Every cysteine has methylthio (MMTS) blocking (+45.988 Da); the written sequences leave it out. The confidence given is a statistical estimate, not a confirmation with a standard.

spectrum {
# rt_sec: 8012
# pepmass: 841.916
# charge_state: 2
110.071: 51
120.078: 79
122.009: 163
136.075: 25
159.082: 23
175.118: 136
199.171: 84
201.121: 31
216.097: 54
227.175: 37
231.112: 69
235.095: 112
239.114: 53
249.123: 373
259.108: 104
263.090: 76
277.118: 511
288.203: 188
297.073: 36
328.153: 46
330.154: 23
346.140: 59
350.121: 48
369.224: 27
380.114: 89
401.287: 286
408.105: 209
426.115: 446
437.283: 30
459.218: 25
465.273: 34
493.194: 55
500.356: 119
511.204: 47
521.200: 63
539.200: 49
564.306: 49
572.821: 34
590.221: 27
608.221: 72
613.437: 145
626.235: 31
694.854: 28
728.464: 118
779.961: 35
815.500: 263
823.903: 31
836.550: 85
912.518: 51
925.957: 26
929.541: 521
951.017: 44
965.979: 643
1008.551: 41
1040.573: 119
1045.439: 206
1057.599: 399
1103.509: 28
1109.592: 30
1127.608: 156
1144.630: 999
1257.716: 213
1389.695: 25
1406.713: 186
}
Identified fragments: y1 +R 175.118 | y2 +L 288.203 | y3 +I 401.287 | y4 +V 500.356 | y5 +L 613.437 | y6 +D 728.464 | y7 +S 815.500 | y8 +N 929.541 | y8²⁺ 465.273 | y9 +Q 1057.599 | y10 +S 1144.630 | y10²⁺ 572.821 | y11 +L 1257.716 | y12 +C 1406.713 | b2 +EF 277.118 | b3 +C 426.115 | b4 +L 539.200 | b5 +S 626.235 | y8-NH3 912.518 | y9-NH3 1040.573 | y10-NH3 1127.608 | y10-NH3²⁺ 564.306 | y12-NH3 1389.695 | y12-H2O²⁺ 694.854 | b2-H2O 259.108 | b3-H2O 408.105 | b5-H2O 608.221 | a2 249.123 | a4 511.204 | LS internal 201.121 | SQ internal 216.097 | IL internal 227.175 | CL-CO internal 235.095 | CL internal 263.090 | FC internal 297.073 | CLS internal 350.121 | Imm-F 120.078
Best match: EFCLSQNSDLVILR
Probability correct: 0.99
Alternatives: -
Modified residues: only the fixed ones; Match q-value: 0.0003; Protein: C-type lectin domain-containing protein (HPBE_LOCUS14505, A0A3P7ZD72); Position in protein: 149-162; Protein's organism: Heligmosomoides polygyrus; Measured neutral mass: 1681.817 Da; Order not fixed by the main ion series: E1-F2

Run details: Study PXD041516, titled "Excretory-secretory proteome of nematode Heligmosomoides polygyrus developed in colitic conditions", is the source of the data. organism=Heligmosomoides polygyrus bakeri. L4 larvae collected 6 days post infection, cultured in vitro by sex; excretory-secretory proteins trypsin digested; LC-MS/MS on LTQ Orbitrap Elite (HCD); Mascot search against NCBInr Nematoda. Conditions of this sample: material: excretory-secretory products; time: L4 stage (6 days post infection). The digest was prepared with trypsin. Spectrometer: LTQ Orbitrap Elite.